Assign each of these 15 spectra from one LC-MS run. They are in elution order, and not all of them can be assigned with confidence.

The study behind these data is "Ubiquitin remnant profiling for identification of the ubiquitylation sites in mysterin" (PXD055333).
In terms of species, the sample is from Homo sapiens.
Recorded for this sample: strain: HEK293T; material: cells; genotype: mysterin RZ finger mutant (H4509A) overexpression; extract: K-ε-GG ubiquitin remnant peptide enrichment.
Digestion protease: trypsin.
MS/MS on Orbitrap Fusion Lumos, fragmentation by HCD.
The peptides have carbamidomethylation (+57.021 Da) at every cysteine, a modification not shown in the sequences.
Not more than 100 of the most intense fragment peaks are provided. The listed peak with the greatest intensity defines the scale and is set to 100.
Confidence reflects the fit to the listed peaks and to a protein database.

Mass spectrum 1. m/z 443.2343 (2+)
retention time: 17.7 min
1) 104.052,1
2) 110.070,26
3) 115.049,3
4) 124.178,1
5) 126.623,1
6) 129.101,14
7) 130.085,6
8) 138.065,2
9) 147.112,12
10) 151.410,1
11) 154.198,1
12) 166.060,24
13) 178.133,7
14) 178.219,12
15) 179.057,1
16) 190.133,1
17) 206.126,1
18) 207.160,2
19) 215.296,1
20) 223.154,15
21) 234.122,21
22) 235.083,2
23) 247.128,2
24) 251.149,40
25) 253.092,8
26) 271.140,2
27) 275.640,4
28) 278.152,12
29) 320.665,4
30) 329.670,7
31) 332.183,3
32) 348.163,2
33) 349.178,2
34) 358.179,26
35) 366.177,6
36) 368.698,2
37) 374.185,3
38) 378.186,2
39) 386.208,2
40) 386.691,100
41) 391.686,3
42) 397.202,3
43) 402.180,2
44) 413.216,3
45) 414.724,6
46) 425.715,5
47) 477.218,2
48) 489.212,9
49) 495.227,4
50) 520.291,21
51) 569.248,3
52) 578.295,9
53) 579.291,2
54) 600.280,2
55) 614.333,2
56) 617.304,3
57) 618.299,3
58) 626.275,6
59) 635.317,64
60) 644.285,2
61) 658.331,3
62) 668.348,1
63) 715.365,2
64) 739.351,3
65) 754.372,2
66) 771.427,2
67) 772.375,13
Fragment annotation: no ion series assigned
Proposed peptide: unassigned

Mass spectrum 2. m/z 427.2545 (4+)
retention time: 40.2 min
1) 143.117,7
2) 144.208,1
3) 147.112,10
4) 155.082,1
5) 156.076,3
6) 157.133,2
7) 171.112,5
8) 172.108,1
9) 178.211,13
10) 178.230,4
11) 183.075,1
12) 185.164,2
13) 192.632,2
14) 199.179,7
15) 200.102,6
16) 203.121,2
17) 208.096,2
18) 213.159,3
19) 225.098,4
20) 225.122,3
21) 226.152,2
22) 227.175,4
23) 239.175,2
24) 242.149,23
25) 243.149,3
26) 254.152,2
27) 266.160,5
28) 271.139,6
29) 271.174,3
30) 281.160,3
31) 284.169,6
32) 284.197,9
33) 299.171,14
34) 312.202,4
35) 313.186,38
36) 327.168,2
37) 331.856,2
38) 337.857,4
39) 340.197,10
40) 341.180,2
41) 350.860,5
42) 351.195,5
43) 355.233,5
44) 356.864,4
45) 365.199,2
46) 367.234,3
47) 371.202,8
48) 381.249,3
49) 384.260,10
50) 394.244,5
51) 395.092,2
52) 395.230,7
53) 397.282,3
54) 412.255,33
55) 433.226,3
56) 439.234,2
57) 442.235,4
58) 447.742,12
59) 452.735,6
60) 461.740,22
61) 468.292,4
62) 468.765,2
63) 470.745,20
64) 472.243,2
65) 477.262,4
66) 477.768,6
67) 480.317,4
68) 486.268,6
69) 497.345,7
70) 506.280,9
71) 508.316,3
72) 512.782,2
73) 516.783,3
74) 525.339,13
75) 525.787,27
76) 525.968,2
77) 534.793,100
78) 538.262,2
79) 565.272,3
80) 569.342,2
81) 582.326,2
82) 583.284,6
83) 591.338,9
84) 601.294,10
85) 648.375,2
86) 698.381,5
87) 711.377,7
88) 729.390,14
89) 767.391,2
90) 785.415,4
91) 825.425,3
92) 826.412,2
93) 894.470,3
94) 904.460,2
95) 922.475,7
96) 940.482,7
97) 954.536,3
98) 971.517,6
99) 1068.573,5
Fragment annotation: no ion series assigned
Proposed peptide: no peptide assigned

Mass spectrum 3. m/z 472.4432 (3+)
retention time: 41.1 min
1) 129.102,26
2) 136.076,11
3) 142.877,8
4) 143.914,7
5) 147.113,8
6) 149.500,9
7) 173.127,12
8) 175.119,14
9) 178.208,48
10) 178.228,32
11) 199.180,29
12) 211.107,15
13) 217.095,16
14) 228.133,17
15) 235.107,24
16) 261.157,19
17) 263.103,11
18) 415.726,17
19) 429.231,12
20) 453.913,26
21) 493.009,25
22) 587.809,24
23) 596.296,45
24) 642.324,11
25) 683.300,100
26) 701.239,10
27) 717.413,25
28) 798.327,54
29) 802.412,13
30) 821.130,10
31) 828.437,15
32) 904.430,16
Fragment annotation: no ion series assigned
Proposed peptide: unknown

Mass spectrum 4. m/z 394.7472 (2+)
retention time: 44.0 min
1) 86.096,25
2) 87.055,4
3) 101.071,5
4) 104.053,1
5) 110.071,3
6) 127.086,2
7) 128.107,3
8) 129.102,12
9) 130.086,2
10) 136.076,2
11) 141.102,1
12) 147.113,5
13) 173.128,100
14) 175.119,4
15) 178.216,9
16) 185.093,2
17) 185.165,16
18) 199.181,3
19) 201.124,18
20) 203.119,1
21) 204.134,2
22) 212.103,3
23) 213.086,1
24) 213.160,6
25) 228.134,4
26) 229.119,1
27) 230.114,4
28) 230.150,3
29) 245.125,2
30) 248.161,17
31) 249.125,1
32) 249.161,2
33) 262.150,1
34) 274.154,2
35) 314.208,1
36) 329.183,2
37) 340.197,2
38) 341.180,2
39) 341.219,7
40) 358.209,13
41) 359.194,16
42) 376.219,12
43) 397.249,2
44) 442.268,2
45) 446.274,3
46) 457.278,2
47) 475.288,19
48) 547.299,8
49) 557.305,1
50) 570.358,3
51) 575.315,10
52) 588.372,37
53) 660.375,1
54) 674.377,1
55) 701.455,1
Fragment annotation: a2+ at 173.13, y5+ at 588.37, immonium L/I at 86.10, y4+ at 475.29, b2+ at 201.12, y2+ at 248.16, int(LV-CO) at 185.17, y3-NH3+ at 359.19, y3-H2O+ at 358.21, y1-H2O+ at 129.10, y3+ at 376.22, int(LVQ) at 341.22, int(LV) at 213.16, immonium Q at 101.07, y1+ at 147.11, int(VQ) at 228.13, int(QT) at 230.11, y2-H2O+ at 230.15, y5-H2O+ at 570.36, int(QT-H2O) at 212.10, y1-NH3+ at 130.09, y4-H2O+ at 457.28, int(VQT) at 329.18, int(LVQT) at 442.27, b3+ at 314.21, y6+ at 701.46
Proposed peptide: SLLVQTK (0.95)
Elemental formula: C35H65N9O11

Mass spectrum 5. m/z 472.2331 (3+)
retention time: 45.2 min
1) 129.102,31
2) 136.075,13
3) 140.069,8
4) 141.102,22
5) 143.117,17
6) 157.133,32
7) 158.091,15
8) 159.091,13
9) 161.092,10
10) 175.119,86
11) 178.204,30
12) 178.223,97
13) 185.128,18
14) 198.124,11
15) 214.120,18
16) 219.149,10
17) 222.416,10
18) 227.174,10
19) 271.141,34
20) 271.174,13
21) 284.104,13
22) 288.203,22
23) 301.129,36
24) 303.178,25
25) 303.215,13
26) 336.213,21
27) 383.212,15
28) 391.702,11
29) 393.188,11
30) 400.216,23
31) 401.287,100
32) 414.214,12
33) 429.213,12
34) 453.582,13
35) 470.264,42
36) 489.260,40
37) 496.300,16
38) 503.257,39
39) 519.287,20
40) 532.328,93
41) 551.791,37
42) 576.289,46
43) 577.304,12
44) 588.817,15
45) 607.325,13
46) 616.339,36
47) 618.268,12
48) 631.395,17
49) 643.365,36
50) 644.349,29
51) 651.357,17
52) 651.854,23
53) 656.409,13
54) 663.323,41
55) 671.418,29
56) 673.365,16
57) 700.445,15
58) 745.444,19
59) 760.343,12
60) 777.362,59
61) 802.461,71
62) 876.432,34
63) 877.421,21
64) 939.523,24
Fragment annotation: no ion series assigned
Proposed peptide: no reliable match

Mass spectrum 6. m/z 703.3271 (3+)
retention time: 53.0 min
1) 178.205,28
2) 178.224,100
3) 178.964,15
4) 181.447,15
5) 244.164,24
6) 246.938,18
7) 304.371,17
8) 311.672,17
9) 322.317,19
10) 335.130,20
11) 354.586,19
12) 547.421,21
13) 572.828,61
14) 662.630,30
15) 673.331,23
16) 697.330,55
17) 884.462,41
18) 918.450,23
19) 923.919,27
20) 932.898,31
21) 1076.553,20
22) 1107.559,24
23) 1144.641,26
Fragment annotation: no ion series assigned
Proposed peptide: unidentified

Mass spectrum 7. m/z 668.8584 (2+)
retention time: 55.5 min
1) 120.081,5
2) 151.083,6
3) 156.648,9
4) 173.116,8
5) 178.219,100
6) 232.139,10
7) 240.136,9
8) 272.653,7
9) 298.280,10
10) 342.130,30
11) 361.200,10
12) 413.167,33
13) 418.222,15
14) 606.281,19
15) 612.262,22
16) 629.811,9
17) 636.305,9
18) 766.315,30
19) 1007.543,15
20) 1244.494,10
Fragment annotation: b4+ at 418.22, y2+ at 232.14, b3+ at 361.20, immonium F at 120.08
Proposed peptide: GFRGGFRGGRGGR (0.70) or another sequence or form (0.30)

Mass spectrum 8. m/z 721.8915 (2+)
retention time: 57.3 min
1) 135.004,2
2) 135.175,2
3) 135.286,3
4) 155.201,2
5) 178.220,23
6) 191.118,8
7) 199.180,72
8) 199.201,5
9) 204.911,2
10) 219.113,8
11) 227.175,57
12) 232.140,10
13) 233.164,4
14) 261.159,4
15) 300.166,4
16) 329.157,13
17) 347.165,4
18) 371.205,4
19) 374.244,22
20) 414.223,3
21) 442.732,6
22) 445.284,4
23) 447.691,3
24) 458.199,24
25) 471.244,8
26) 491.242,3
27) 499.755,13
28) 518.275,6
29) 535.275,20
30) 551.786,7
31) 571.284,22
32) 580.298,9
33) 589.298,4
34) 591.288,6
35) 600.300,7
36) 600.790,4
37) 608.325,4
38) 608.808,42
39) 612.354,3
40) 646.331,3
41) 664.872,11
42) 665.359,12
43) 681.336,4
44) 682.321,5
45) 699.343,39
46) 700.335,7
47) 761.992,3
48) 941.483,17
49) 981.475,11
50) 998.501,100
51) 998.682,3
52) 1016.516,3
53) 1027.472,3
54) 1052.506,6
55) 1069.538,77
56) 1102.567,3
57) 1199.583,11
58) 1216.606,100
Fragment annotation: no ion series assigned
Proposed peptide: no confident match

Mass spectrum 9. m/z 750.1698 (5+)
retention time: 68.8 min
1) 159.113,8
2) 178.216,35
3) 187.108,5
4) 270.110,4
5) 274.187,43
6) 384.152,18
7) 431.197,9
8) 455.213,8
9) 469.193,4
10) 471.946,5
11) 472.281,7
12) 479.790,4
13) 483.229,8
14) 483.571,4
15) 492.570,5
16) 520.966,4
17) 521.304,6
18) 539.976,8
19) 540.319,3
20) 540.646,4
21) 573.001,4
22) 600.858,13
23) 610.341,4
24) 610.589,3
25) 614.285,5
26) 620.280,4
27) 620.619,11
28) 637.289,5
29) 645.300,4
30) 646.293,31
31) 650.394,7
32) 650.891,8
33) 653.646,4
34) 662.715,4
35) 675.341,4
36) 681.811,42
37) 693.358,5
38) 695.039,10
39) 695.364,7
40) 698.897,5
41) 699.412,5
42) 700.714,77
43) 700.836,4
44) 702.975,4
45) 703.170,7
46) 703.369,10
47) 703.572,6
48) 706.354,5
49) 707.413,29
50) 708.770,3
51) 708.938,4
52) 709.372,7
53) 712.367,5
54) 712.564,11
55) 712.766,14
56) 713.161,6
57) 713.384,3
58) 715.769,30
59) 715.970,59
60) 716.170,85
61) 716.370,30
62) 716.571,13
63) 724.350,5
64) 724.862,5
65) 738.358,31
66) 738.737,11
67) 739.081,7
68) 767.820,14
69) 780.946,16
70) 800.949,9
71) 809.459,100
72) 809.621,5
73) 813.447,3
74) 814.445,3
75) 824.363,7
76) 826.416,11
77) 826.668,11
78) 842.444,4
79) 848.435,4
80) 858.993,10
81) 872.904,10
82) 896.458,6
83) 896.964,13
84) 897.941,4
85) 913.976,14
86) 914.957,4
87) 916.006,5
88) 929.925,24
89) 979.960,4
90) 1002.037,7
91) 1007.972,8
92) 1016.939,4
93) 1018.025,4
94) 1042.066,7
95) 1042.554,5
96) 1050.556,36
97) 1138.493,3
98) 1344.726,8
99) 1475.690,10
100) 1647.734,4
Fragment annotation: no ion series assigned
Proposed peptide: no reliable match

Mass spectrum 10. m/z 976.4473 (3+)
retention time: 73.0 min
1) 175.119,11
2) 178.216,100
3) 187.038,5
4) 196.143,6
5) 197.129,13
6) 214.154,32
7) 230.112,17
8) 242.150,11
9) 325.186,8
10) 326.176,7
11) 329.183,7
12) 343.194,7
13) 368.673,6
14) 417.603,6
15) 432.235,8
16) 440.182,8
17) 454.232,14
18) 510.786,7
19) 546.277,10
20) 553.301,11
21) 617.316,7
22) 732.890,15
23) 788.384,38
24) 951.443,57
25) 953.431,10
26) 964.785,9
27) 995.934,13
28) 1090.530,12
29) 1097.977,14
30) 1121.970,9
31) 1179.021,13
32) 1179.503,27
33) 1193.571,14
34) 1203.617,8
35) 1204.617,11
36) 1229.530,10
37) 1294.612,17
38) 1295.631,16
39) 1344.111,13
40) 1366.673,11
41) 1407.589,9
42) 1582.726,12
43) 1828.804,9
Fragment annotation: no ion series assigned
Proposed peptide: no peptide assigned

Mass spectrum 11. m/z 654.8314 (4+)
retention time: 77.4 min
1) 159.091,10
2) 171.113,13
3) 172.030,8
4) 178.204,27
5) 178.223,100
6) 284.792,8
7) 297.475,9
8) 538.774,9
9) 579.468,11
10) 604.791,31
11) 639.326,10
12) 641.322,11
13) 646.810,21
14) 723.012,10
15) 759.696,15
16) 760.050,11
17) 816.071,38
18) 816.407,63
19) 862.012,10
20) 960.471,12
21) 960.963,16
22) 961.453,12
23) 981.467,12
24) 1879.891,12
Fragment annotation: y19+++ isotope at 816.41, y19+++ at 816.07, b2+ at 171.11, y14++ at 960.47, y9++ at 639.33, immonium W at 159.09
Proposed peptide: GIGIENIHYLNDGLWHMK[GG]TYK (0.40) or GIGIENIHYLNDGLWHMKTYK[GG] (0.15) or another sequence or form (0.45)

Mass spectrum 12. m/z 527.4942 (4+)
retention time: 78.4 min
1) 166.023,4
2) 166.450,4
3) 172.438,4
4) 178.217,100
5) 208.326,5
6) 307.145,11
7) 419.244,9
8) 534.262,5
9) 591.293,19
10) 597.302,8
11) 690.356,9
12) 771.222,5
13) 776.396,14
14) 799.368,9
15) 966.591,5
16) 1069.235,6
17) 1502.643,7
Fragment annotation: no ion series assigned
Proposed peptide: no confident match

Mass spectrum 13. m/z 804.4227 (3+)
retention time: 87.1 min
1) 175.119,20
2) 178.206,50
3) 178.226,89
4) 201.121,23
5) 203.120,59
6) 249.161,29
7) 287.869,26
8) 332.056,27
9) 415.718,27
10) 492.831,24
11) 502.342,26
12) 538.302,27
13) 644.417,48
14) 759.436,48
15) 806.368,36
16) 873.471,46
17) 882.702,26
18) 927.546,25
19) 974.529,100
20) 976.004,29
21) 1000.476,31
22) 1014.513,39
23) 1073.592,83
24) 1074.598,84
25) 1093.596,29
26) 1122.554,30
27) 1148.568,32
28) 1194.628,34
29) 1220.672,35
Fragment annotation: no ion series assigned
Proposed peptide: none found

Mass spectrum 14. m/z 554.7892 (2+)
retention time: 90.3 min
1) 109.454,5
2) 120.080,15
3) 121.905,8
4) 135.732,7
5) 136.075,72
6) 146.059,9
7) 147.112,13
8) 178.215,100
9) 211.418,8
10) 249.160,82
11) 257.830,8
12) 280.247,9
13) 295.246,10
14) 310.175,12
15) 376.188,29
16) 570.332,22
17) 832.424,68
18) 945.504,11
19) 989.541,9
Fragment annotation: a2+ at 249.16, immonium Y at 136.08, y6+ at 832.42, int(IFD) at 376.19, y4+ at 570.33, immonium F at 120.08, y1+ at 147.11, y2+ at 310.18, y7+ at 945.50
Proposed peptide: YIFDLFYK (0.95)
Elemental formula: C58H77N9O13

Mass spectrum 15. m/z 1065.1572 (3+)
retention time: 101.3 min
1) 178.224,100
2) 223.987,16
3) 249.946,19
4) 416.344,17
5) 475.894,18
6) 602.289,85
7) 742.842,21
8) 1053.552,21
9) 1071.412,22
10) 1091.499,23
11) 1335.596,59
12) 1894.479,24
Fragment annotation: y5+ at 602.29, y11+ at 1335.60, y9+ at 1091.50
Proposed peptide: STFFNVLTNSQASAENFPFCTIDPNESR (0.60) or another sequence or form (0.40)